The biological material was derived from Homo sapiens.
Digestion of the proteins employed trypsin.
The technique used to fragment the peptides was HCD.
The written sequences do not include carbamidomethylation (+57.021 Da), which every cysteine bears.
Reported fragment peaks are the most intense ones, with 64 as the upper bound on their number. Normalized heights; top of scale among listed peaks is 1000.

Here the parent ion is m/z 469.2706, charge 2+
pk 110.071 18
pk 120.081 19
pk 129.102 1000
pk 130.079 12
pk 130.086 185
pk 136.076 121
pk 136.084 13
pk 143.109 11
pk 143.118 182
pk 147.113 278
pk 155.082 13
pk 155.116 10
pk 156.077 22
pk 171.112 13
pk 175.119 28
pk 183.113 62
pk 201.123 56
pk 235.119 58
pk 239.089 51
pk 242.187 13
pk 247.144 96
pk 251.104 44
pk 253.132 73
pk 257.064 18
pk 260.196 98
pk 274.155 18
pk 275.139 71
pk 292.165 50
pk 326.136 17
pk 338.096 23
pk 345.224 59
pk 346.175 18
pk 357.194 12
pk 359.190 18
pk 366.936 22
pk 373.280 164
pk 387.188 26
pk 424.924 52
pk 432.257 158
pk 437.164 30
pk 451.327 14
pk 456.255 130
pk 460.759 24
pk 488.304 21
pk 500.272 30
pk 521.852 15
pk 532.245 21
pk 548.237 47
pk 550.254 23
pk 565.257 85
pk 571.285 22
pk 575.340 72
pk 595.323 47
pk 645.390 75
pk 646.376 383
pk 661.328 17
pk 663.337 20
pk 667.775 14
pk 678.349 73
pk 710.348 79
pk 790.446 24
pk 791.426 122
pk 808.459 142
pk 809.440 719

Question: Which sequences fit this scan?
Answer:
  KYASN[Deamidated]LLK (very strong, 99%)

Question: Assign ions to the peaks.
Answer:
- 147.113: y1
- 260.196: y2
- 373.280: y3
- 488.304: y4
- 575.340: y5
- 646.376: y6
- 809.440: y7
- 292.165: b2
- 565.257: b5
- 678.349: b6
- 791.426: b7
- 129.102: y1-H2O
- 130.086: y1-NH3
- 242.187: y2-H2O
- 274.155: b2-H2O
- 275.139: b2-NH3
- 346.175: b3-NH3
- 548.237: b5-NH3
- 460.759: precursor-NH3^2+
- 387.188: int(ASN[Deamidated]L)
- 437.164: int(YASN[Deamidated])
- 136.076: Imm-Y